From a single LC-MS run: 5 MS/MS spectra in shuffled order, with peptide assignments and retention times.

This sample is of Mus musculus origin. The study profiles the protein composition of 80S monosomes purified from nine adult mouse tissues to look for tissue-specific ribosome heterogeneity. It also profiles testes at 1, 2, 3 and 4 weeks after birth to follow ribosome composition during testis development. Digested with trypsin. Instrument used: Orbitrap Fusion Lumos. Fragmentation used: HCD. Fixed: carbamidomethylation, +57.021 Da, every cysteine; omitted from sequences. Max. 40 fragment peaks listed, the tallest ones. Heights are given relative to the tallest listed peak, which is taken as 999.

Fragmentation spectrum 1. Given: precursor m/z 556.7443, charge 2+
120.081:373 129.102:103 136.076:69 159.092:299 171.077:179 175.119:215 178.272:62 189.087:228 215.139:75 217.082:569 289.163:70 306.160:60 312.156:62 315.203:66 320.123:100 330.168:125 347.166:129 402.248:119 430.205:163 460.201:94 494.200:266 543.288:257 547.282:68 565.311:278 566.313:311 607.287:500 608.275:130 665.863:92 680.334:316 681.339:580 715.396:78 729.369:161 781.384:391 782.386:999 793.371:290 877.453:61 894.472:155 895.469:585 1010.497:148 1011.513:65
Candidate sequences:
1) GDFWLM(ox)GDR | confident
Peaks accounted for: 120.081 imm F, 159.092 imm W, 175.119 y1, 320.123 b3, 347.166 y3, 430.205 y4-CH4SO, 494.200 y4, 543.288 y5-CH4SO, 607.287 y5, 729.369 y6-CH4SO, 793.371 y6
Likely co-fragmented peptide: TDLTDYLNR (2+, m/z 555.77): 217.082 b2, 289.163 y2, 330.168 b3, 402.248 y3, 565.311 y4, 680.334 y5, 781.384 y6, 894.472 y7
Elution time: 58.4 minutes

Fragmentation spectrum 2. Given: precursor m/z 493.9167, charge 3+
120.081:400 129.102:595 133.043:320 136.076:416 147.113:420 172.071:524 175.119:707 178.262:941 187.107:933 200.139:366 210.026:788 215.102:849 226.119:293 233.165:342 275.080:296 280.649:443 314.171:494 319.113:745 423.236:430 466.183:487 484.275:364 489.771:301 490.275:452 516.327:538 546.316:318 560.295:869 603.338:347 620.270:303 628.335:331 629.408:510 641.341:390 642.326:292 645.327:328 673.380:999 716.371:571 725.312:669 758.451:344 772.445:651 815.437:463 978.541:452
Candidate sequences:
1) CNNLGYEINKVR | confident
Peaks accounted for: 133.043 a1, 136.076 imm Y, 175.119 y1, 275.080 b2, 489.771 y8++, 516.327 y4, 546.316 y9++, 603.338 y10++, 629.408 y5, 758.451 y6, 978.541 y8
Elution time: 33.3 minutes

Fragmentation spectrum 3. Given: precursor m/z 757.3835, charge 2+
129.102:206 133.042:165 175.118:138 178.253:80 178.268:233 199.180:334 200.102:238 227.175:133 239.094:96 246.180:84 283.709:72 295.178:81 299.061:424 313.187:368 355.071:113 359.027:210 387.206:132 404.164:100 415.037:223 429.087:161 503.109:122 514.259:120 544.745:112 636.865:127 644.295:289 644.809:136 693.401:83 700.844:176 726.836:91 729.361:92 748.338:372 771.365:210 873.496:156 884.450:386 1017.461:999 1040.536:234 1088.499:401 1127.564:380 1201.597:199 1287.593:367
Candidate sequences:
1) LLCSGVIEQHETK | confident
Peaks accounted for: 129.102 y1-H2O, 133.042 imm C(cam), 199.180 a2, 227.175 b2, 387.206 b3, 514.259 y4, 644.295 y11++, 700.844 y12++, 771.365 y6, 884.450 y7, 1040.536 y9, 1127.564 y10, 1287.593 y11
Elution time: 30.5 minutes

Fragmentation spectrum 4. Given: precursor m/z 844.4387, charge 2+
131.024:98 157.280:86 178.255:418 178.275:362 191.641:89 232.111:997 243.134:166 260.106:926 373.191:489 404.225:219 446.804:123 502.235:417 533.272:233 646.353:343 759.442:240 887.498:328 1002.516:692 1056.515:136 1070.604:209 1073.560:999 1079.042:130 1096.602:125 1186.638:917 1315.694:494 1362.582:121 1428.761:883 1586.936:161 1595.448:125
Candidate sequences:
1) CVLELADQILETQR | confident
Peaks accounted for: 232.111 a2, 243.134 int. LE, 260.106 b2, 373.191 b3, 404.225 y3, 502.235 b4, 533.272 y4, 646.353 y5, 759.442 y6, 887.498 y7, 1002.516 y8, 1056.515 y9-NH3, 1073.560 y9, 1186.638 y10, 1315.694 y11, 1428.761 y12
Elution time: 79.9 minutes

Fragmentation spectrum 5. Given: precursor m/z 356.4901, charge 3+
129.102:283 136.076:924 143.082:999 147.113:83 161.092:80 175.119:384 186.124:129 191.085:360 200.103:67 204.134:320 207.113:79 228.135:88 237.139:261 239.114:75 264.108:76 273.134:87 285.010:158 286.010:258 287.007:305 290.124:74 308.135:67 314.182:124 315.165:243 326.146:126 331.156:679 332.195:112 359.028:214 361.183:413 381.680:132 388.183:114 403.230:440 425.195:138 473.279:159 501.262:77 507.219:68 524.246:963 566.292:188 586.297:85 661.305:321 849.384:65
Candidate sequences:
1) SMSTHYGER | confident
Peaks accounted for: 136.076 imm Y, 175.119 y1, 191.085 a2, 239.114 int. TH, 308.135 int. STH-H2O, 326.146 int. STH, 331.156 y5++, 361.183 y3, 381.680 y6++, 425.195 y7++, 507.219 y4-NH3, 524.246 y4, 661.305 y5, 849.384 y7
Elution time: 9.6 minutes